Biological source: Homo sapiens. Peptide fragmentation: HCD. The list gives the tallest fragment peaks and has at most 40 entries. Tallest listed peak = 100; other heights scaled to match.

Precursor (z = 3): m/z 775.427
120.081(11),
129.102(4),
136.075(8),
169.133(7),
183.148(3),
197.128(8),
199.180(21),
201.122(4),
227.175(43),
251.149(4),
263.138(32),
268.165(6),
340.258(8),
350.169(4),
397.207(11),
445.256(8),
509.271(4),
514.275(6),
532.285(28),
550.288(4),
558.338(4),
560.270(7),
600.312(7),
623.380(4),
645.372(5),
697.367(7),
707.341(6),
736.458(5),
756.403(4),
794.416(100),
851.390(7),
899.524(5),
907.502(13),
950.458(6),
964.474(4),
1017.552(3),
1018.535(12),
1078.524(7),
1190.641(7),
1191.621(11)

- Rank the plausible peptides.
  LLLPVAEYFSGVQLPPHLSPF
Assignment confidence: high, 99%

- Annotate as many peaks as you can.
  {"120.08": "imm. F", "136.08": "imm. Y", "169.13": "int PV-CO", "197.13": "int PV", "199.18": "a2", "201.12": "int LS", "227.18": "b2", "251.15": "int HL", "263.14": "y2", "268.17": "int PVA", "340.26": "b3", "350.17": "y3", "397.21": "int PVAE", "445.26": "int LPPH", "532.29": "int PPHLS", "560.27": "int PVAEY", "600.31": "y5", "697.37": "y6", "707.34": "int PVAEYF", "736.46": "b7", "794.42": "y7", "899.52": "b8", "907.50": "y8", "1017.55": "y9-H2O", "1018.54": "y9-NH3", "1190.64": "b11"}

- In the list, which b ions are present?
  b2, b3, b7, b8 and b11.

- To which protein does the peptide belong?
  Pescadillo homolog (PES1, O00541), residues 406 to 426.

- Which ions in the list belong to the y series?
  y2, y3, y5, y6, y7 and y8.

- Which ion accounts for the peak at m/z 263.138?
  m/z 263.138 is y2: the last 2 residues (PF), charge 1+.